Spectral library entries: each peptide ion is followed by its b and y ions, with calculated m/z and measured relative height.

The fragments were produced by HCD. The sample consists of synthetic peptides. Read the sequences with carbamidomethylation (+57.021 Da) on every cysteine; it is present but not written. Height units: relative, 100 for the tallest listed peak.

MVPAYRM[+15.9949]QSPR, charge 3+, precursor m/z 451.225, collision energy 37
m=175.119 i=100.0 (y1+)
m=231.116 i=24.9 (b2+)
m=272.172 i=18.8 (y2+)
m=359.204 i=17.5 (y3+)
m=477.235 i=20.2 (y7++)
m=487.262 i=26.4 (y4+)
m=512.753 i=57.2 (y8++)
m=561.280 i=51.9 (y9++)
m=562.269 i=16.2 (b5+)

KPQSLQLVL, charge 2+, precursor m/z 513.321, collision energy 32
m=132.102 i=13.4 (y1+)
m=226.155 i=3.7 (b2+)
m=231.170 i=20.3 (y2+)
m=277.668 i=0.7 (b5++)
m=341.698 i=13.5 (b6++)
m=344.254 i=0.9 (y3+)
m=354.214 i=2.0 (b3+)
m=398.240 i=2.2 (b7++)
m=441.246 i=2.3 (b4+)
m=554.330 i=12.6 (b5+)
m=682.388 i=67.8 (b6+)
m=795.472 i=100.0 (b7+)
m=894.541 i=13.7 (b8+)

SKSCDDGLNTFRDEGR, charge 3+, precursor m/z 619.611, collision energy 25
m=175.119 i=0.5 (y1+)
m=216.134 i=21.6 (b2+)
m=232.140 i=5.2 (y2+)
m=303.166 i=2.6 (b3+)
m=361.183 i=4.1 (y3+)
m=463.197 i=0.7 (b4+)
m=476.210 i=0.5 (y4+)
m=489.203 i=0.5 (b9++)
m=497.739 i=0.5 (y8++)
m=578.224 i=2.7 (b5+)
m=582.791 i=13.4 (y10++)
m=640.305 i=9.2 (y11++)
m=691.312 i=0.7 (b12++)
m=693.251 i=1.8 (b6+)
m=697.818 i=7.3 (y12++)
m=748.825 i=5.4 (b13++)
m=777.834 i=14.7 (y13++)
m=813.347 i=7.4 (b14++)
m=821.350 i=100.0 (y14++)

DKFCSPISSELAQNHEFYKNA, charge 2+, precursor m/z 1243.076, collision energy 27
m=332.193 i=38.7 (y3+)
m=495.256 i=37.4 (y4+)
m=551.228 i=40.6 (b4+)
m=638.260 i=41.2 (b5+)
m=642.325 i=34.6 (y5+)
m=771.367 i=18.4 (y6+)
m=848.397 i=30.0 (b7+)
m=908.426 i=30.9 (y7+)
m=995.952 i=26.7 (b17++)
m=1022.461 i=36.2 (b9+)
m=1022.469 i=36.2 (y8+)
m=1047.981 i=44.3 (y18++)
m=1077.484 i=38.5 (b18++)
m=1121.515 i=58.6 (y19++)
m=1141.531 i=100.0 (b19++)
m=1150.528 i=21.5 (y9+)
m=1151.504 i=17.1 (b10+)
m=1185.563 i=67.6 (y20++)
m=1198.552 i=41.7 (b20++)
m=1221.565 i=28.5 (y10+)
m=1334.649 i=18.0 (y11+)

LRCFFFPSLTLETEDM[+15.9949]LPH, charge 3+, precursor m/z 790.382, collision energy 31
m=156.077 i=14.4 (y1+)
m=253.130 i=79.9 (y2+)
m=270.192 i=5.3 (b2+)
m=366.214 i=11.4 (y3+)
m=429.687 i=2.2 (y7++)
m=436.218 i=6.6 (b6++)
m=484.744 i=8.2 (b7++)
m=513.249 i=10.0 (y4+)
m=528.260 i=9.9 (b8++)
m=577.292 i=5.9 (b4+)
m=584.802 i=4.7 (b9++)
m=628.276 i=23.5 (y5+)
m=635.326 i=13.8 (b10++)
m=691.868 i=1.3 (b11++)
m=724.360 i=31.4 (b5+)
m=749.858 i=2.2 (y13++)
m=756.389 i=2.1 (b12++)
m=757.319 i=16.5 (y6+)
m=858.366 i=48.5 (y7+)
m=871.428 i=100.0 (b6+)
m=871.435 i=100.0 (b14++)
m=987.409 i=38.0 (y8+)
m=1055.513 i=22.7 (b8+)
m=1100.493 i=14.5 (y9+)
m=1168.597 i=19.2 (b9+)
m=1201.541 i=10.8 (y10+)
m=1269.645 i=14.6 (b10+)
m=1382.729 i=4.5 (b11+)
m=1511.771 i=1.9 (b12+)

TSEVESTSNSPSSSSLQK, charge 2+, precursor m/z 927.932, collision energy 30
m=147.113 i=14.4 (y1+)
m=189.087 i=18.9 (b2+)
m=275.171 i=12.9 (y2+)
m=318.130 i=79.1 (b3+)
m=417.198 i=35.5 (b4+)
m=475.287 i=19.1 (y4+)
m=546.241 i=16.0 (b5+)
m=562.320 i=17.8 (y5+)
m=633.273 i=8.6 (b6+)
m=649.352 i=15.6 (y6+)
m=736.384 i=9.8 (y7+)
m=833.436 i=100.0 (y8+)
m=920.468 i=53.5 (y9+)
m=1022.427 i=11.3 (b10+)
m=1034.511 i=30.3 (y10+)
m=1121.543 i=56.4 (y11+)
m=1222.591 i=39.8 (y12+)
m=1309.623 i=63.2 (y13+)
m=1438.666 i=53.6 (y14+)

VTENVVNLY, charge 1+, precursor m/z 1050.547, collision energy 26
m=201.123 i=2.8 (b2+)
m=295.165 i=3.5 (y2+)
m=330.166 i=1.6 (b3+)
m=409.208 i=3.3 (y3+)
m=444.209 i=51.7 (b4+)
m=543.277 i=100.0 (b5+)
m=642.346 i=42.2 (b6+)
m=756.389 i=26.7 (b7+)
m=850.430 i=1.3 (y7+)
m=869.473 i=75.6 (b8+)

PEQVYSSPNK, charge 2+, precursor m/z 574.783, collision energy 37
m=147.113 i=9.9 (y1+)
m=227.103 i=62.1 (b2+)
m=261.156 i=18.3 (y2+)
m=348.172 i=0.7 (y6++)
m=355.161 i=74.5 (b3+)
m=358.208 i=100.0 (y3+)
m=445.241 i=31.5 (y4+)
m=454.230 i=15.0 (b4+)
m=532.273 i=31.5 (y5+)
m=617.293 i=3.4 (b5+)
m=695.336 i=50.8 (y6+)
m=704.325 i=0.6 (b6+)
m=791.357 i=1.3 (b7+)
m=794.404 i=29.1 (y7+)
m=888.410 i=0.5 (b8+)
m=922.463 i=20.5 (y8+)
m=1051.505 i=20.6 (y9+)

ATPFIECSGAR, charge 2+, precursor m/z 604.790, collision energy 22
m=173.092 i=2.6 (b2+)
m=175.119 i=0.2 (y1+)
m=246.156 i=0.1 (y2+)
m=270.145 i=0.1 (b3+)
m=303.178 i=0.3 (y3+)
m=390.210 i=0.5 (y4+)
m=396.687 i=0.1 (y7++)
m=417.213 i=0.8 (b4+)
m=470.221 i=0.2 (y8++)
m=518.748 i=100.0 (y9++)
m=530.297 i=1.1 (b5+)
m=550.240 i=1.6 (y5+)
m=569.271 i=1.4 (y10++)
m=659.340 i=0.3 (b6+)
m=679.283 i=4.1 (y6+)
m=792.367 i=3.4 (y7+)
m=819.371 i=0.1 (b7+)
m=906.403 i=0.1 (b8+)
m=939.435 i=1.3 (y8+)
m=963.424 i=0.1 (b9+)
m=1034.461 i=0.1 (b10+)
m=1036.488 i=4.8 (y9+)

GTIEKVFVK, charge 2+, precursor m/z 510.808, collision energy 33
m=147.113 i=54.8 (y1+)
m=159.076 i=22.7 (b2+)
m=246.181 i=23.9 (y2+)
m=265.153 i=1.9 (b5++)
m=272.160 i=3.6 (b3+)
m=375.231 i=7.1 (y6++)
m=393.250 i=32.6 (y3+)
m=401.203 i=8.1 (b4+)
m=431.773 i=41.5 (y7++)
m=437.755 i=1.3 (b8++)
m=482.297 i=13.1 (y8++)
m=492.318 i=29.5 (y4+)
m=529.298 i=6.2 (b5+)
m=620.413 i=50.3 (y5+)
m=628.366 i=26.6 (b6+)
m=749.456 i=100.0 (y6+)
m=775.435 i=28.2 (b7+)
m=862.540 i=46.2 (y7+)
m=874.503 i=10.6 (b8+)

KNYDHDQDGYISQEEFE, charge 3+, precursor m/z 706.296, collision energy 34
m=136.074 i=32.3 (Y immonium)
m=148.060 i=97.7 (y1+)
m=295.129 i=100.0 (y2+)
m=406.208 i=1.7 (b3+)
m=451.194 i=2.3 (b7++)
m=508.707 i=6.4 (b8++)
m=521.235 i=6.9 (b4+)
m=537.218 i=22.9 (b9++)
m=553.214 i=1.9 (y4+)
m=618.749 i=71.1 (b10++)
m=658.294 i=7.6 (b5+)
m=675.291 i=28.0 (b11++)
m=718.807 i=12.7 (b12++)
m=773.321 i=8.5 (b6+)
m=782.837 i=9.9 (b13++)
m=847.358 i=7.7 (b14++)
m=901.380 i=4.5 (b7+)
m=911.879 i=5.3 (b15++)
m=1016.407 i=5.9 (b8+)
m=1073.428 i=5.4 (b9+)
m=1236.492 i=15.4 (b10+)
m=1349.576 i=6.4 (b11+)
m=1436.608 i=1.6 (b12+)

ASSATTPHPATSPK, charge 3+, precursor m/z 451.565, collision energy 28
m=147.113 i=10.8 (y1+)
m=159.076 i=52.5 (b2+)
m=244.166 i=14.3 (y2+)
m=300.671 i=21.5 (y6++)
m=331.198 i=5.5 (y3+)
m=369.201 i=19.9 (y7++)
m=417.727 i=61.7 (y8++)
m=468.251 i=27.7 (y9++)
m=518.775 i=50.6 (y10++)
m=554.293 i=40.0 (y11++)
m=597.809 i=100.0 (y12++)
m=600.335 i=51.2 (y6+)
m=641.325 i=37.0 (y13++)
m=737.394 i=7.4 (y7+)
m=834.447 i=75.7 (y8+)
m=935.495 i=6.3 (y9+)

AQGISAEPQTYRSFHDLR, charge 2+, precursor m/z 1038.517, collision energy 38
m=175.119 i=22.2 (y1+)
m=200.103 i=9.8 (b2+)
m=257.124 i=21.1 (b3+)
m=288.203 i=100.0 (y2+)
m=403.230 i=1.6 (y3+)
m=710.360 i=17.1 (y11++)
m=774.389 i=6.7 (y6+)
m=810.400 i=2.1 (y13++)
m=910.458 i=1.3 (y15++)
m=1419.713 i=2.3 (y11+)
m=1788.830 i=7.6 (b16+)